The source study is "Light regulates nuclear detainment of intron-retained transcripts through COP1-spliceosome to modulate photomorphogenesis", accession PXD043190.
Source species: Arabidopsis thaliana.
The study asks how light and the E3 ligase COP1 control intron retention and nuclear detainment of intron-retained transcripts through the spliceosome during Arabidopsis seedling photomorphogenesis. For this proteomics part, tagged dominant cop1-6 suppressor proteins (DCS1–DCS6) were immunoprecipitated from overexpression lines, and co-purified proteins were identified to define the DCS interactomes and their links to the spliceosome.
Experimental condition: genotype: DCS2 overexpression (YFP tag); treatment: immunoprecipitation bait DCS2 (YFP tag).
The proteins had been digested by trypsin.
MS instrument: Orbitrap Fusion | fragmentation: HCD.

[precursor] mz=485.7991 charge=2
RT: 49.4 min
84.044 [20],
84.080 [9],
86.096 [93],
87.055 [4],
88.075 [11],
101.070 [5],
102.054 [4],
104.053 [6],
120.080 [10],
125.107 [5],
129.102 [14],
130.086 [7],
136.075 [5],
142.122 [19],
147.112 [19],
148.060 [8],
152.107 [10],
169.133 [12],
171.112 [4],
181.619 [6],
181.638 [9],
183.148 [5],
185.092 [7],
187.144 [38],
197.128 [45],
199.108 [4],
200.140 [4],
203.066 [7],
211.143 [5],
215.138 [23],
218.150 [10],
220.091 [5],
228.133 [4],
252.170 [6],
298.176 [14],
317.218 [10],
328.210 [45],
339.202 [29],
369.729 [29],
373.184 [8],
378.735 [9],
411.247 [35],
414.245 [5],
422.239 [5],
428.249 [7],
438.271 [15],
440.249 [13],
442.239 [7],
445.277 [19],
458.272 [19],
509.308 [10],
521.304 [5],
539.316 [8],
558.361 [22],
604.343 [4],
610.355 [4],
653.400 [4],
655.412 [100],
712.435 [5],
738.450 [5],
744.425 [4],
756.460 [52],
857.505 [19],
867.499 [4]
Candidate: LTTPLQVAK - almost certain
Modified residues: none
Chemical formula: C44H79N11O13
Calculated monoisotopic mass: 969.5859 Da
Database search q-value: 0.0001
Observed mass: 969.584 Da
Order not shown by the fragments: none
Annotation: 84.044 immonium Q-NH3; 84.080 immonium K-NH3; 86.096 immonium L/I; 101.070 immonium Q; 129.102 y1-H2O; 130.086 y1-NH3; 147.112 y1; 171.112 internal-VA; 183.148 internal-PL-CO; 187.144 a2; 197.128 b2-H2O; 199.108 internal-TP; 200.140 y2-H2O; 211.143 internal-PL; 215.138 b2; 218.150 y2; 228.133 internal-QV; 298.176 b3-H2O; 317.218 y3; 328.210 y6^2; 339.202 internal-PLQ; 369.729 y7-H2O^2; 378.735 y7^2; 428.249 y4-NH3; 438.271 internal-PLQV; 440.249 internal-TPLQ; 445.277 y4; 509.308 internal-PLQVA; 558.361 y5; 655.412 y6; 738.450 y7-H2O; 756.460 y7; 857.505 y8